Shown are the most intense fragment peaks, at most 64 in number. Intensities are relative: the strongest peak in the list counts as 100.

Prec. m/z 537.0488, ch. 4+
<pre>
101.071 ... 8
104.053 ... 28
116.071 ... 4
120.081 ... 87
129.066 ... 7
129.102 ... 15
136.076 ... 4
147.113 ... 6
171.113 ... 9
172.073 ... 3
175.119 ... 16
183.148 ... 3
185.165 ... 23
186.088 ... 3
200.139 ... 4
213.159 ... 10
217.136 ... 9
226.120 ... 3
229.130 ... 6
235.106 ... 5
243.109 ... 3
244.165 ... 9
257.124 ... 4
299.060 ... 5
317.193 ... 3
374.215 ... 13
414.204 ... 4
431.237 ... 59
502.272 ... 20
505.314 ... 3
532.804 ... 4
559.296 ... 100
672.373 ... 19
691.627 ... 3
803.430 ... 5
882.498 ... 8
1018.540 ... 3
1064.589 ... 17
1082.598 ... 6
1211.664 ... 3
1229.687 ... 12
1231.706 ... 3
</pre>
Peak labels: {"559.296": "y7", "120.081": "imm F", "431.237": "y5", "104.053": "imm M", "185.165": "a2", "502.272": "y6", "672.373": "y8", "1064.589": "b10-18", "175.119": "y1", "374.215": "y4", "1229.687": "b11", "213.159": "b2", "171.113": "int IG", "882.498": "b8", "101.071": "int GA-28", "129.066": "int GA", "229.130": "y2-17", "1082.598": "b10", "803.430": "y9", "235.106": "int SF", "257.124": "int AGGA", "532.804": "b10-18^2+", "414.204": "y5-17", "186.088": "int GAG", "317.193": "y3", "1211.664": "b11-18", "243.109": "int GAGG"}
Match: VLDKPISELSFLMIGAGGAAR - 99%
Mods: none | Chemical formula: C96H161N25O28S | Explained intensity: 86% | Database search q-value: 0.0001 | Protein: Shikimate dehydrogenase (NADP(+)) (aroE, P54374) | Protein's organism: Bacillus subtilis | Precursor neutral mass: 2144.166 Da | Order not shown by the fragments: V1-L2, D3-E8, L9-S10

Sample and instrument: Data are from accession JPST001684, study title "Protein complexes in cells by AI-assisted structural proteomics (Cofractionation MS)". Sample from Bacillus subtilis subsp. subtilis str. 168. Conditions of this sample: strain: 168. Proteolysis was carried out with trypsin. The spectra were recorded on Q Exactive.